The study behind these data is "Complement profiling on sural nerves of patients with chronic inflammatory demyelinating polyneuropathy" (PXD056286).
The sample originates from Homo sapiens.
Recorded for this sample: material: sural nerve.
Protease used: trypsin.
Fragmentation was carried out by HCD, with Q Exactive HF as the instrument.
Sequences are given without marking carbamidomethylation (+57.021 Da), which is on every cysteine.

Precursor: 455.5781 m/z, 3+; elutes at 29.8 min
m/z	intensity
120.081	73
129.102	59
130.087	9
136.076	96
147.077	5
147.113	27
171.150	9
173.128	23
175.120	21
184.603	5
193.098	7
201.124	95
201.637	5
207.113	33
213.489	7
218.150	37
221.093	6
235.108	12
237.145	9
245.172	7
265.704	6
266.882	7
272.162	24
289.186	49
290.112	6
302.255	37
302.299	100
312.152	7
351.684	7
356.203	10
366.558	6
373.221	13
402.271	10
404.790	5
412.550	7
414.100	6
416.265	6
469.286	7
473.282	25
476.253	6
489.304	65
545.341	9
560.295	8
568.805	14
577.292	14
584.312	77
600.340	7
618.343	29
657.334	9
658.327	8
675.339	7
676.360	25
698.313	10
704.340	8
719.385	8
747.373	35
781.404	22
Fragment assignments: 129.102 -> y1-H2O, 130.087 -> y1-NH3, 136.076 -> immonium Y, 147.113 -> y1, 184.603 -> b3-NH3(2+), 201.124 -> a2, 201.637 -> y4(2+), 218.150 -> y2, 272.162 -> y3-NH3, 289.186 -> y3, 356.203 -> int RAQ, 402.271 -> y4, 469.286 -> int IRAQ, 489.304 -> y5, 560.295 -> y10-NH3(2+), 568.805 -> y10(2+), 584.312 -> b5, 600.340 -> y6-H2O, 618.343 -> y6, 719.385 -> a6, 747.373 -> b6, 781.404 -> y7
Leading candidate: DIRAQYESIAAK [almost certain]
Chemical formula: C59H97N17O20
Bonds covered: 8 of 11
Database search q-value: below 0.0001
From protein: Peripherin (PRPH, P41219)
Residues: 267-278
Order not fixed by the main ion series: D1-I2, R3-Q5